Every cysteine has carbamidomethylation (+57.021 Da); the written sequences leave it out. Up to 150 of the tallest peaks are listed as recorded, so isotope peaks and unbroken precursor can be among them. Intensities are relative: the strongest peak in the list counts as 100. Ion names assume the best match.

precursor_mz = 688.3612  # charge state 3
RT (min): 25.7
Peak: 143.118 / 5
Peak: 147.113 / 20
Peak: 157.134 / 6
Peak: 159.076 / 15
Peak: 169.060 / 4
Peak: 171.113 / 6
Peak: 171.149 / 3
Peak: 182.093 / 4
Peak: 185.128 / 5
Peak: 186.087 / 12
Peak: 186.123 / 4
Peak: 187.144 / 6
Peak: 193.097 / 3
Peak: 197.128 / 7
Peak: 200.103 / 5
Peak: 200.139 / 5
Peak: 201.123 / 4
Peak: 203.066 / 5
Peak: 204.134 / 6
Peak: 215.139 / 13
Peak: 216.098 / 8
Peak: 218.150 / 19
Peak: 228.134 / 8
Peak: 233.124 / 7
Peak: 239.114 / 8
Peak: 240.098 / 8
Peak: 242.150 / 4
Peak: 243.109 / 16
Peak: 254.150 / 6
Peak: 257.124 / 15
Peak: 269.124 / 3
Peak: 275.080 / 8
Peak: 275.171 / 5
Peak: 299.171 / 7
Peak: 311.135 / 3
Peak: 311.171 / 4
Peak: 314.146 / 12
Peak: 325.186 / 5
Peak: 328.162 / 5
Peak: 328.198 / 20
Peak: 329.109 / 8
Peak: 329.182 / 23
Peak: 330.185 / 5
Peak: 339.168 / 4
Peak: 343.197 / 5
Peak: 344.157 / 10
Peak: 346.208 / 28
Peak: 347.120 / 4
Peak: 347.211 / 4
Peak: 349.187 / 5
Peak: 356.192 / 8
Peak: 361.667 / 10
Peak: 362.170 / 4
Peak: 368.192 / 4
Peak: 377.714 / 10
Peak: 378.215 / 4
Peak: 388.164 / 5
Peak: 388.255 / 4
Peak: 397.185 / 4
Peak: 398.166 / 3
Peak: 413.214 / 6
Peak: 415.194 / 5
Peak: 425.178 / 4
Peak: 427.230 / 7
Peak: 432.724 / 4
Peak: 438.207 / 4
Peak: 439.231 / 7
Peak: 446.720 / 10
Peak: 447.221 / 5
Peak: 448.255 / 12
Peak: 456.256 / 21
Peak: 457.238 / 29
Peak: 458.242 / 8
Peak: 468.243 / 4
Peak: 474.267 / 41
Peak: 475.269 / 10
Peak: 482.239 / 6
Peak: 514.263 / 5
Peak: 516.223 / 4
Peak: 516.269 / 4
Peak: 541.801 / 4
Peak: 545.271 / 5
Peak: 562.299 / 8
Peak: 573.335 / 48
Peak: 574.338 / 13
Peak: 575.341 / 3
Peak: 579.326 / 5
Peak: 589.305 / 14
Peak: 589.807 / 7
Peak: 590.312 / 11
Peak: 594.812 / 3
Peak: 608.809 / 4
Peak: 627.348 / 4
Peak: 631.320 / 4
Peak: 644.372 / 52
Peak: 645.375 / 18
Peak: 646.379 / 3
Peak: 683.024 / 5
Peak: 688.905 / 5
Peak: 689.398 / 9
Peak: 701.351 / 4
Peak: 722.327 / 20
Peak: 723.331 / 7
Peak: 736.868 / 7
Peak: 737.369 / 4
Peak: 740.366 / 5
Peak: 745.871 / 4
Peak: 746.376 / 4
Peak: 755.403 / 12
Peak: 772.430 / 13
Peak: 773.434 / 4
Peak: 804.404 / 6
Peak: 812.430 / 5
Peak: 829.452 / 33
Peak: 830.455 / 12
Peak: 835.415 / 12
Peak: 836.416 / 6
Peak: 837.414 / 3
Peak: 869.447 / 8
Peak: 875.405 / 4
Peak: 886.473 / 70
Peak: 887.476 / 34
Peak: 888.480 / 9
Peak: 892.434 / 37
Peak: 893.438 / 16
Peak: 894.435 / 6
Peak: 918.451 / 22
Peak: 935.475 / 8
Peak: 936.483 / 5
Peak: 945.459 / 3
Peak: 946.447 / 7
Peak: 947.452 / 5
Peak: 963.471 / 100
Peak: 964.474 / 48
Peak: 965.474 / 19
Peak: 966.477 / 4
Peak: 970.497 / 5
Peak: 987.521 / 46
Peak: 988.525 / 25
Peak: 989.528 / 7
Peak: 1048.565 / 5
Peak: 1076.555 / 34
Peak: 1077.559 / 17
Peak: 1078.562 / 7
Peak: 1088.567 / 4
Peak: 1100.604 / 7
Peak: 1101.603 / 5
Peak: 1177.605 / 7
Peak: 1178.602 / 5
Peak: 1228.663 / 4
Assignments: y_1 +K (147.113), y_2 +A (218.150), y_3 +Q (346.208), y_4 +Q (474.267), y_5 +V (573.335), y_6 +A (644.372), y_7 +Q (772.430), y_8 +G (829.452), y_9 +G (886.473), y_10 +T (987.521), y_11 +L (1100.604), y_13 +GA (1228.663), b_2 +KG (186.123), b_3 +Y (349.187), b_4 +V (448.255), b_5 +N (562.299), b_6 +C (722.327), b_6²⁺ (361.667), b_7 +L (835.415), b_8 +G (892.434), b_8²⁺ (446.720), b_9 +A (963.471), b_9²⁺ (482.239), b_10 +L (1076.555), b_11 +T (1177.605), b_11²⁺ (589.305), b_15²⁺ (745.871), y_2-H2O (200.139), y_2-NH3 (201.123), y_3-H2O (328.198), y_3-NH3 (329.182), y_4-H2O (456.256), y_4-NH3 (457.238), y_6-NH3 (627.348), y_7-NH3 (755.403), y_8-NH3 (812.430), y_9-NH3 (869.447), y_10-NH3 (970.497), y_11-H2O²⁺ (541.801), b_5-NH3 (545.271), b_8-NH3 (875.405), b_8-NH3²⁺ (438.207), b_9-H2O (945.459), b_9-NH3 (946.447), b_12-H2O²⁺ (608.809), b_14-H2O²⁺ (701.351), b_15-H2O²⁺ (736.868), a_9 (935.475), a_10 (1048.565), int LG-CO (143.118), int AL-CO (157.134), int TG (159.076), int LG (171.113), int AL (185.128), int GQ (186.087), int LT-CO (187.144), int LT-H2O (197.128), int QA (200.103), int LT (215.139), int TGG (216.098), int VQ (228.134), int LGA (242.150), int GGQ (243.109), int QQ (257.124), int NC (275.080), int QAV (299.171), int GGQA (314.146), int QQA (328.162), int GALT (343.197), int TGGQ (344.157), int VQQ (356.192), int NCL (388.164), int QAVQ (427.230), y_3-NH3 iso1 (330.185), y_3 iso1 (347.211), b_6²⁺ iso1 (362.170), b_8²⁺ iso1 (447.221), y_4-NH3 iso1 (458.242), y_4 iso1 (475.269), y_5 iso1 (574.338), y_5 iso2 (575.341), b_11²⁺ iso1 (589.807), y_6 iso1 (645.375), y_6 iso2 (646.379), b_6 iso1 (723.331), b_15-H2O²⁺ iso1 (737.369), b_15²⁺ iso1 (746.376), y_7 iso1 (773.434), y_8 iso1 (830.455), b_7 iso1 (836.416), b_7 iso2 (837.414), y_9 iso1 (887.476), y_9 iso2 (888.480), b_8 iso1 (893.438), b_8 iso2 (894.435), a_9 iso1 (936.483), b_9-NH3 iso1 (947.452), b_9 iso1 (964.474), b_9 iso2 (965.474), b_9 iso3 (966.477), y_10 iso1 (988.525), y_10 iso2 (989.528), b_10 iso1 (1077.559), b_10 iso2 (1078.562), y_11 iso1 (1101.603), b_11 iso1 (1178.602)
Putative peptide: KGYVNCLGALTGGQAVQQAK [99%]
Modified residues: only the fixed ones | Monoisotopic mass: 2062.0630 Da | Precursor error: -0.6 ppm | Cleavages seen: 18 of 19 | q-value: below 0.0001 | Protein: Isocitrate lyase (aceA, B6EK68) | Location: 69-88 | Taxon: Aliivibrio salmonicida | Residues whose order the peaks leave open: K1-G2
Probable second peptide in the scan: SDSGINDVSDLAGK (2+), giving b_2 (203.066), y_2 (204.134), y_3 (275.171), b_4 (347.120), y_4 (388.255), y_6 (590.312), y_8 (804.404), y_9 (918.451)

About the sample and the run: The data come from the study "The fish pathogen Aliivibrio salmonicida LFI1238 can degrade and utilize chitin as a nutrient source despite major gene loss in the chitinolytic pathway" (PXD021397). The sample derives from Aliivibrio salmonicida LFI1238. Sample details: strain: LFI1238; medium: minimal medium with 1% beta-chitin as sole carbon source; time: mid-exponential phase. Digestion of the proteins employed trypsin. Instrument = Q Exactive; fragmentation = HCD.